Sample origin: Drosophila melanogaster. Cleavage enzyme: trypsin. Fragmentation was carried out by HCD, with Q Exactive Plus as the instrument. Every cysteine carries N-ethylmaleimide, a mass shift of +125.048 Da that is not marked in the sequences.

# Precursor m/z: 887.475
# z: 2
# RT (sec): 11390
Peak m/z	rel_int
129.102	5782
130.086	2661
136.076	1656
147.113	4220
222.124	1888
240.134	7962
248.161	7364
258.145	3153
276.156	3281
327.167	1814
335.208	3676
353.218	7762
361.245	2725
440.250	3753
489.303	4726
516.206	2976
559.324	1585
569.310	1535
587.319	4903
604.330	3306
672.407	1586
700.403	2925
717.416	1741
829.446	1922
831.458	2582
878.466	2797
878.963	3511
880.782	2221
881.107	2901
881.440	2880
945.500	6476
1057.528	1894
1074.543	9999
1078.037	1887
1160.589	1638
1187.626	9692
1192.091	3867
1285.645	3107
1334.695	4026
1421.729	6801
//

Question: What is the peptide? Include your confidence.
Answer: [Gln->pyro-Glu]-QKISFLENNLDQLTK
Certainty: confident

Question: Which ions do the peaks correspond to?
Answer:
  147.11 y1
  248.16 y2
  361.25 y3
  489.30 y4
  604.33 y5
  717.42 y6
  831.46 y7
  945.50 y8
  1074.54 y9
  1187.63 y10
  1334.70 y11
  1421.73 y12
  240.13 b2
  353.22 b3
  440.25 b4
  587.32 b5
  700.40 b6
  829.45 b7
  1057.53 b9
  1285.65 b11
  129.10 y1-H2O
  130.09 y1-NH3
  222.12 b2-H2O
  335.21 b3-H2O
  569.31 b5-H2O
  559.32 a5
  672.41 a6
  878.47 p-H2O 2+
  878.96 p-NH3 2+

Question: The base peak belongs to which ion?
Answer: You are looking at y9 at m/z 1074.543, which corresponds to the last 9 residues (ENNLDQLTK), charge 1+.

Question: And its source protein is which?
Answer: Kinesin heavy chain (Khc, P17210), residues 852 to 866.